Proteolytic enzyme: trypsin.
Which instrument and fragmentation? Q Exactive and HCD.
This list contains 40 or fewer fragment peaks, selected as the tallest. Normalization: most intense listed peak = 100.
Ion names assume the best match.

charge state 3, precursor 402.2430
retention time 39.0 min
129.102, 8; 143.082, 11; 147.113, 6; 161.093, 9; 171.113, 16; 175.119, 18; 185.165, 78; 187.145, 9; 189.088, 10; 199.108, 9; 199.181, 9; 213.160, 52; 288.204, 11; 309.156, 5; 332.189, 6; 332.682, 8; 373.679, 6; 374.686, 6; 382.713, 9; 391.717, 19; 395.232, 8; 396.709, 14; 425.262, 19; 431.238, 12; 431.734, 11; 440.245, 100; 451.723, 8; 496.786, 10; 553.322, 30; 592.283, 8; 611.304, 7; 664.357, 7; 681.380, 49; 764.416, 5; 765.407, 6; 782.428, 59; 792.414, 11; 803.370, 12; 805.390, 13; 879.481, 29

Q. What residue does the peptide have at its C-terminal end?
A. Arginine, symbol R.

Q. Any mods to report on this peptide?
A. No.

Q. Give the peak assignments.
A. 175.119 -> y1+ +R | 288.204 -> y2+ +I | 425.262 -> y3+ +H | 553.322 -> y4+ +Q | 681.380 -> y5+ +Q | 782.428 -> y6+ +T | 391.717 -> y6++ | 879.481 -> y7+ +P | 440.245 -> y7++ | 496.786 -> y8++ +I | 213.160 -> b2+ +VL | 664.357 -> y5-NH3+ | 332.682 -> y5-NH3++ | 764.416 -> y6-H2O+ | 765.407 -> y6-NH3+ | 382.713 -> y6-H2O++ | 431.238 -> y7-H2O++ | 431.734 -> y7-NH3++ | 185.165 -> a2+ | 171.113 -> internal PT-CO | 199.108 -> internal PT | 592.283 -> internal PTQQH

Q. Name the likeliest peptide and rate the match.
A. VLIPTQQHIR
Chance of being right: 0.99
Other possibilities: nothing close

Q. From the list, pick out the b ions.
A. b2.